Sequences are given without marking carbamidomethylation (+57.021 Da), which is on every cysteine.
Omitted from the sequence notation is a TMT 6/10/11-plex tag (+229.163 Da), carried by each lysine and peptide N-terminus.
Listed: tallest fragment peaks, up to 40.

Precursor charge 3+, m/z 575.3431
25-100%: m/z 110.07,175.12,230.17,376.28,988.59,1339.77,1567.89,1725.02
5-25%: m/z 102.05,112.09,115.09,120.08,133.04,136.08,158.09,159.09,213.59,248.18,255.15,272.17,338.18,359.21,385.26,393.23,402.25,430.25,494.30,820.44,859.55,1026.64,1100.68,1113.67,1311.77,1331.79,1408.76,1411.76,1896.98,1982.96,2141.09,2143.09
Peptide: YIYKSPELPR (high)
Mass error: +0.0 ppm
Backbone bonds with an ion: 6 of 9
From protein: Lysophosphatidylserine lipase ABHD12 (ABHD12, Q8N2K0)
Protein's organism: Homo sapiens
Residues whose order the peaks leave open: I2-K4, P6-E7
Peak identities: y1 175.12; y2 272.17; y3 385.26; y9 1331.79; b1 393.23; b4 1026.64; b5 1113.67; b7 1339.77; y1-NH3 158.09; y2-NH3 255.15; a7 1311.77; immonium E 102.05; immonium R-NH3 112.09; immonium Y 136.08; tag ion 230.17

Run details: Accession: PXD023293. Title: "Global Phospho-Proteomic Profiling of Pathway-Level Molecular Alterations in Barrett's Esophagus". This one is from Homo sapiens. Sample details: material: esophageal biopsy; multiplexed: Barrett's esophagus, paired adjacent normal and non-Barrett's control biopsies. Digestion was done with trypsin. Measured on Q Exactive HF-X. Processing: isotope clusters collapsed and converted to charge 1; other peaks left as measured.